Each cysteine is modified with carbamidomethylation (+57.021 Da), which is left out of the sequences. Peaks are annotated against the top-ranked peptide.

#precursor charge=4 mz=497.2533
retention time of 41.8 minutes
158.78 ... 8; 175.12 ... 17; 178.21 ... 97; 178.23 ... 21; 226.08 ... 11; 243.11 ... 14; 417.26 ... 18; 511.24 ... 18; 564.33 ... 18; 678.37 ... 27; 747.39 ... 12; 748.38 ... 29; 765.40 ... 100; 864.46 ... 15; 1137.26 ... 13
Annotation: [(765.40, "y_5"), (748.38, "y_5-NH3"), (678.37, "y_4"), (564.33, "y_3"), (417.26, "y_2"), (511.24, "b_9^2+"), (175.12, "y_1"), (864.46, "y_6"), (243.11, "b_2"), (747.39, "y_5-H2O"), (226.08, "b_2-NH3")]
First choice: NQQITHANNTVSNFK(gg)R (firm)
Precursor error: +0.7 ppm
Intensity explained: 67%
Source protein: Heat shock protein 105 kDa (HSPH1, Q92598)
Order not shown by the fragments: N1-Q2, Q3-N9

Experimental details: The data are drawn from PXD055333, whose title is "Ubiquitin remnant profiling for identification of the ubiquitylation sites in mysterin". Species sampled: Homo sapiens. The sample: strain: HEK293T; material: cells; genotype: mysterin ATPase mutant (K2426A/K2775A) overexpression; extract: K-ε-GG ubiquitin remnant peptide enrichment. The proteins were cleaved with trypsin. For these measurements the instrument was Orbitrap Fusion Lumos and fragmentation was done by HCD.